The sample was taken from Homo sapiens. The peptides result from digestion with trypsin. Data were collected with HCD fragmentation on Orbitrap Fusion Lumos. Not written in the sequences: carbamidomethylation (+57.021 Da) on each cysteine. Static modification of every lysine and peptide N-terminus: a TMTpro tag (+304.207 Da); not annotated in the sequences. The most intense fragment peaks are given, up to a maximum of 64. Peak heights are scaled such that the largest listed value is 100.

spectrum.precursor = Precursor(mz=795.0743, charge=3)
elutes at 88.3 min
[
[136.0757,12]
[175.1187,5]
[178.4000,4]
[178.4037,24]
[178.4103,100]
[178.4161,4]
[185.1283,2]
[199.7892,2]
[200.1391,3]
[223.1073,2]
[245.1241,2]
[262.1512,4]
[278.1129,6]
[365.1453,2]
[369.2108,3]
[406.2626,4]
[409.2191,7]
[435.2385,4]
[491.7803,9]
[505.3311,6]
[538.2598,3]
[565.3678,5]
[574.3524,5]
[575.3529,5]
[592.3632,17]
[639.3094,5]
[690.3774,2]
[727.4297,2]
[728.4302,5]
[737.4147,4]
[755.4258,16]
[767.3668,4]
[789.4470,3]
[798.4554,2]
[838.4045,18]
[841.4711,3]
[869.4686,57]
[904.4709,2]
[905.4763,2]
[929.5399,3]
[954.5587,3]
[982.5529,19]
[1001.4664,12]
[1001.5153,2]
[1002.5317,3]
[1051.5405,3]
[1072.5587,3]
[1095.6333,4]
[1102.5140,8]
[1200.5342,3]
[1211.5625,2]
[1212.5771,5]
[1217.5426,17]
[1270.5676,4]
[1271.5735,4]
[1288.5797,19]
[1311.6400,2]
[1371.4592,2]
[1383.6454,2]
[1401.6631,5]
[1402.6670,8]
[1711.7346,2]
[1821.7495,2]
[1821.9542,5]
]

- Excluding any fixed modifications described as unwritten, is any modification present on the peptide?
  The answer is no.

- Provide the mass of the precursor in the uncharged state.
  2382.201 Da, calculated as (m/z − 1.00728) × 3.

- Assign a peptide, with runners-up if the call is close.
  TVSYNILADTYAQTEFSR
ID confidence: 0.99

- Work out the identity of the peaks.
  175.1187	y1
262.1512	y2
409.2191	y3
538.2598	y4
639.3094	y5
767.3668	y6
838.4045	y7
1001.4664	y8
1102.5140	y9
1217.5426	y10
1288.5797	y11
1401.6631	y12
406.2626	b1
505.3311	b2
592.3632	b3
755.4258	b4
869.4686	b5
982.5529	b6
1095.6333	b7
245.1241	y2-NH3
1270.5676	y11-H2O
1383.6454	y12-H2O
574.3524	b3-H2O
737.4147	b4-H2O
727.4297	a4
841.4711	a5
954.5587	a6
185.1283	internal LA
278.1129	internal YN
365.1453	internal SYN
136.0757	immonium Y
1271.5735	y11-H2O 13C
1402.6670	y12 13C
Likely interfering peptide: LFYSADAVCFDVDSTVIR/3 at m/z 794.74, with b2 565.3678, y5 575.3529, y6 690.3774, b3 728.4302, y7 789.4470, y8 904.4709, y9 1051.5405, b7 1072.5587